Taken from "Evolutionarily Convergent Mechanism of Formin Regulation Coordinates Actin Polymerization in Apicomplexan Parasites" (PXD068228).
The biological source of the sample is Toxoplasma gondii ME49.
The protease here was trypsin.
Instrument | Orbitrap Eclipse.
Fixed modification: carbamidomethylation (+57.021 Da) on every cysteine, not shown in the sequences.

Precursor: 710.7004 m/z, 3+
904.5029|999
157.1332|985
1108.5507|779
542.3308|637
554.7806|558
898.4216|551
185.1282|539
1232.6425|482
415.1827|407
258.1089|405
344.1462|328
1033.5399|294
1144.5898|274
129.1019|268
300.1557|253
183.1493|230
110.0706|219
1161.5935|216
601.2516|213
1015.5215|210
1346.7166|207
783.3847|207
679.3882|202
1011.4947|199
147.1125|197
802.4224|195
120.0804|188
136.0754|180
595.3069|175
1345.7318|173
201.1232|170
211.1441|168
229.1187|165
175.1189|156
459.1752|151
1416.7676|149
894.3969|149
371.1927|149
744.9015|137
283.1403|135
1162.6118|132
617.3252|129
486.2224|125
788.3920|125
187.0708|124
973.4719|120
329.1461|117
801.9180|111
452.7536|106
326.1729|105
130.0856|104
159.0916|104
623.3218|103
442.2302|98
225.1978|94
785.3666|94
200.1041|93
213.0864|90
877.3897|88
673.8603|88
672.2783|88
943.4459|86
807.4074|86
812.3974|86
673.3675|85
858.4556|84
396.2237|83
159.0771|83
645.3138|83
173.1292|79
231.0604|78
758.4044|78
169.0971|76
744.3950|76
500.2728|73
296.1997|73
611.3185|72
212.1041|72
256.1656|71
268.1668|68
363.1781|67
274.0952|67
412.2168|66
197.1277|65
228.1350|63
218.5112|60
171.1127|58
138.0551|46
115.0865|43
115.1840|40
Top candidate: ALDDLDAALAQEPQHPNAIK - 99%
PTMs: none
Calculated mass: 2129.0753 Da
Mass error: +1.9 ppm
Intensity explained: 61%
Backbone bonds with an ion: 14 of 19
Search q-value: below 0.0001
Protein's organism: Toxoplasma gondii
Precursor neutral mass: 2129.079 Da
Fragment assignments:
mz,ion
904.5029,y8
157.1332,a2
542.3308,y5
185.1282,b2
1232.6425,y11
415.1827,b4
258.1089,int. QE
344.1462,int. LDD
1033.5399,y9
1144.5898,y10-NH3
129.1019,y1-H2O
300.1557,b3
110.0706,imm H
1161.5935,y10
1015.5215,y9-H2O
679.3882,y6
147.1125,y1
802.4224,y15²⁺ M+1
1345.7318,y12
201.1232,int. LD-CO
229.1187,int. LD
459.1752,int. DDLD
1416.7676,y13
371.1927,int. LDAA
744.9015,y14²⁺ M+1
283.1403,int. PNA
187.0708,int. DA
973.4719,y18²⁺
329.1461,int. AQE
801.9180,y15²⁺
452.7536,y8²⁺
130.0856,y1-NH3
442.2302,int. LAQE
785.3666,b8
200.1041,int. AQ
673.3675,y12²⁺
858.4556,y16²⁺
396.2237,int. PNAI
159.0771,int. DA-CO
645.3138,int. PQHPNA
231.0604,int. DD
744.3950,y14²⁺
212.1041,int. PN
256.1656,int. AAL
363.1781,int. PQH